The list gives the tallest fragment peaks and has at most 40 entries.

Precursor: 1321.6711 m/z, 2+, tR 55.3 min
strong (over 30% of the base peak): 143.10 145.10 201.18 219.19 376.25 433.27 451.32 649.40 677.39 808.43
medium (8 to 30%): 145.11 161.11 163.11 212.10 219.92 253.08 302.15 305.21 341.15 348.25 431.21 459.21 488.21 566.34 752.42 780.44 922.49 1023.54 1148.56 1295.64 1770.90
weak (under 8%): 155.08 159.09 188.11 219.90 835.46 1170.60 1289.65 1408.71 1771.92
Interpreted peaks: 451.32 y1, 566.34 y2, 752.42 y3, 376.25 b1, 433.27 b2, 677.39 b4, 808.43 b5, 1148.56 b8, 1295.64 b9, 1408.71 b10, 835.46 y4-CH4SO, 922.49 y5-CH4SO, 1023.54 y6-CH4SO, 1170.60 y7-CH4SO, 1770.90 y12-CH4SO, 348.25 a1, 649.40 a4, 780.44 a5, 1289.65 p-CH4SO 2+, 155.08 internal GP, 212.10 internal PN, 302.15 internal GPF, 341.15 internal PNE, 488.21 internal PNEF, 159.09 Imm-W, 305.21 intact tag
Possible identities:
- (itraq8)-AGPFMPNEFLFTSM(ox)WDK(itraq8)	firm
Calculated mass: 2641.3170 Da; Mass error: +4.0 ppm; Explained intensity: 67%; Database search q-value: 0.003

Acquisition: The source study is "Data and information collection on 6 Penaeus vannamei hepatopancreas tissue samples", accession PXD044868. Organism: Penaeus vannamei. Conditions of this sample: material: hepatopancreas; treatment: white spot syndrome virus infection; time: 12 h post infection. Proteolysis was carried out with trypsin. Measurements were performed with Q Exactive HF as the instrument.